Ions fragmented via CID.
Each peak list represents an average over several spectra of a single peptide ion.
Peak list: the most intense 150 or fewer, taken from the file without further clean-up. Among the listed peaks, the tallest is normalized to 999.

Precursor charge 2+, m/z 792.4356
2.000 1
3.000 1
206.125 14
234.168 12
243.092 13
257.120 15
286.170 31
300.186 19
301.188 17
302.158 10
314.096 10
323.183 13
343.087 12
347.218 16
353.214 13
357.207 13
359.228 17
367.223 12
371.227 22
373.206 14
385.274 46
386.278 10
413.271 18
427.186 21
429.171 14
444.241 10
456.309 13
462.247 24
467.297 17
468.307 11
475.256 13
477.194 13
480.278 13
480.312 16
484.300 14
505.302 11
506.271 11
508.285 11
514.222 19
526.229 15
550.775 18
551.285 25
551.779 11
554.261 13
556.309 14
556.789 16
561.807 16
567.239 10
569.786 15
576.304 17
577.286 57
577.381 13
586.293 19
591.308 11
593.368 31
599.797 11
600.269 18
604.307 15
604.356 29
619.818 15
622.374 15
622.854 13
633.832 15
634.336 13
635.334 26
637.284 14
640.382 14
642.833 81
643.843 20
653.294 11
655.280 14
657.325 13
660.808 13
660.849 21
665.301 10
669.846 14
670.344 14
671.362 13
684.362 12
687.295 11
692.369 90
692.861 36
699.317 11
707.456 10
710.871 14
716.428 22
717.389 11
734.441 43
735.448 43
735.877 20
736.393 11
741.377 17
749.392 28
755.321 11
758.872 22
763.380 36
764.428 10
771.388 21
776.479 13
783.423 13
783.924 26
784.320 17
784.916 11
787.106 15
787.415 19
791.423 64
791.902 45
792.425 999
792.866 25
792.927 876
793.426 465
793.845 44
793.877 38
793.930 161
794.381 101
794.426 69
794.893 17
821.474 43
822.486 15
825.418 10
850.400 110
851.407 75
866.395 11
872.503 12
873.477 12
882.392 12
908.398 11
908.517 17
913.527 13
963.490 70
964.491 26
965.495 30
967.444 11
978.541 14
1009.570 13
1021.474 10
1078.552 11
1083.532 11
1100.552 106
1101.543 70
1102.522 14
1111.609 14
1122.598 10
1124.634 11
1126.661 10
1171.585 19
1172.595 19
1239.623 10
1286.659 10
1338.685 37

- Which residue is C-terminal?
  K, that is, lysine.

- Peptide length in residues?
  A total of 15 residues.

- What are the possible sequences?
  LSVLAHLSSVDDTVK
P(correct): 99%

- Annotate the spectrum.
  300.186 is b3; 347.218 is y3; 371.227 is internal-SVLA; 385.274 is a4; 386.278 is a4 13C; 413.271 is b4; 444.241 is y4-18; 456.309 is a5; 462.247 is y4; 484.300 is b5; 550.775 is y10^2+; 561.807 is b11^2+; 577.286 is y5; 586.293 is y11^2+; 633.832 is y12-18^2+; 634.336 is y12-18^2+ 13C; 642.833 is y12^2+; 660.849 is b13-18^2+; 669.846 is b13^2+; 670.344 is b13^2+ 13C; 692.369 is y13^2+; 692.861 is y13^2+ 13C; 716.428 is b7-18; 734.441 is b7; 735.877 is y14^2+; 763.380 is y7; 783.423 is parent-18^2+; 783.924 is parent-17^2+; 792.425 is parent^2+; 792.927 is parent^2+ 13C; 793.426 is parent^2+ 13C2; 793.930 is parent^2+ 13C3; 821.474 is b8; 822.486 is b8 13C; 850.400 is y8; 851.407 is y8 13C; 908.517 is b9; 963.490 is y9; 964.491 is y9 13C; 965.495 is y9 13C2; 1083.532 is y10-17; 1100.552 is y10; 1101.543 is y10 13C; 1122.598 is b11; 1171.585 is y11; 1172.595 is y11 13C; 1338.685 is b13